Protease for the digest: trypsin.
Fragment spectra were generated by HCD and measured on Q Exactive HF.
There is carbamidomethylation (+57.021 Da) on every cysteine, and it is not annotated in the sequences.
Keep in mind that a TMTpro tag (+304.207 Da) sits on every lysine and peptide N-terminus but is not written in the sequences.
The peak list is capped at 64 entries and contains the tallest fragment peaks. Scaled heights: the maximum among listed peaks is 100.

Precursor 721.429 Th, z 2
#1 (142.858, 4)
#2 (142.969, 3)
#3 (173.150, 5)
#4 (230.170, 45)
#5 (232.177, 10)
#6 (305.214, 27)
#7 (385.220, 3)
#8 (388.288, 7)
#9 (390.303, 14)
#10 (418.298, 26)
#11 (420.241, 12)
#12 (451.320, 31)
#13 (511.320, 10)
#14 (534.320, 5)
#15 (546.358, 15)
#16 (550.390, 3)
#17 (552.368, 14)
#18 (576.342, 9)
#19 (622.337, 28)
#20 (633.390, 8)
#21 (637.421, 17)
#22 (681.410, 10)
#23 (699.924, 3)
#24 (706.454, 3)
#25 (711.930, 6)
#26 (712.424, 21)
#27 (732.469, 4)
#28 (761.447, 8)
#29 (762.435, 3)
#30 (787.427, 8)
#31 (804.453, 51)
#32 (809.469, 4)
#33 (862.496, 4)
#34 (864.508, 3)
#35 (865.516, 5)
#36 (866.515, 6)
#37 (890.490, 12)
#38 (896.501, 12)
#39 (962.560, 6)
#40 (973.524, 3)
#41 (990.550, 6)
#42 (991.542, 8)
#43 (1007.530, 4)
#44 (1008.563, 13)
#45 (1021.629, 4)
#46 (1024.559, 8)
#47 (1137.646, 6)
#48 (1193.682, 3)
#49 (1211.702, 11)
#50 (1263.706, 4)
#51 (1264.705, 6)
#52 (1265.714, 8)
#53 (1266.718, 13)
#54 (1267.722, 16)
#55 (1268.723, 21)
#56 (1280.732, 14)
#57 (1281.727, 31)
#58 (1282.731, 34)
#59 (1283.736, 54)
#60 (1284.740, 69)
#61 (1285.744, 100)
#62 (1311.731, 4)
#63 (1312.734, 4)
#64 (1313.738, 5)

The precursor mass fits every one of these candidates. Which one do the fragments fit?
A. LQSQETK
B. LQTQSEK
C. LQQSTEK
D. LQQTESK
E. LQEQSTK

A; LQSQETK. Matched b and y ions by option: 12 for A, 7 for B, 9 for C, 6 for D and 8 for E.

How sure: confident
Labelled peaks: 451.320 (y1+), 552.368 (y2+), 681.410 (y3+), 809.469 (y4+), 896.501 (y5+), 1024.559 (y6+), 418.298 (b1+), 546.358 (b2+), 633.390 (b3+), 761.447 (b4+), 890.490 (b5+), 991.542 (b6+), 1007.530 (y6-NH3+), 973.524 (b6-H2O+), 390.303 (a1+), 862.496 (a5+), 712.424 (prec-H2O++), 305.214 (whole tag)